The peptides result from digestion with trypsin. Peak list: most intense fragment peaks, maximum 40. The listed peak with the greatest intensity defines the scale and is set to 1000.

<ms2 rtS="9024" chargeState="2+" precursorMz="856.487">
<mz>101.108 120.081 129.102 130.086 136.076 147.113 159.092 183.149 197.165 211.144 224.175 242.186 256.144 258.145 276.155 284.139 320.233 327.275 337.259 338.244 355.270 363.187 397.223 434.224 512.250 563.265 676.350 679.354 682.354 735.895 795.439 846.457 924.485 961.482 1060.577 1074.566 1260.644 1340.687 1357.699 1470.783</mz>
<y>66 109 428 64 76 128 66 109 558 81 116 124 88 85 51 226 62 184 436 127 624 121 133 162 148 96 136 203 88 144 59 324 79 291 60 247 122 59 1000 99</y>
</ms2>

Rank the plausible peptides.
KLLPWIDGLLEASEK, probability 0.99

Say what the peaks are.
101.11 a(1) | 129.10 y(1)-H2O | 130.09 y(1)-NH3 | 147.11 y(1) | 159.09 Imm-W | 183.15 internal LP-CO | 211.14 internal LP | 224.18 b(2)-H2O | 242.19 b(2) | 256.14 internal PW-CO | 258.15 y(2)-H2O | 276.16 y(2) | 284.14 internal PW | 327.28 a(3) | 337.26 b(3)-H2O | 338.24 b(3)-NH3 | 355.27 b(3) | 363.19 y(3) | 397.22 internal LPW | 434.22 y(4) | 512.25 internal PWID | 563.27 y(5) | 676.35 y(6) | 679.35 y(12)++ | 682.35 internal PWIDGL | 735.90 y(13)++ | 846.46 y(8) | 961.48 y(9) | 1074.57 y(10) | 1260.64 y(11) | 1357.70 y(12) | 1470.78 y(13)

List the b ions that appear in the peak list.
b2 and b3.

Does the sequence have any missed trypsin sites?
Uncut after K1; total 1.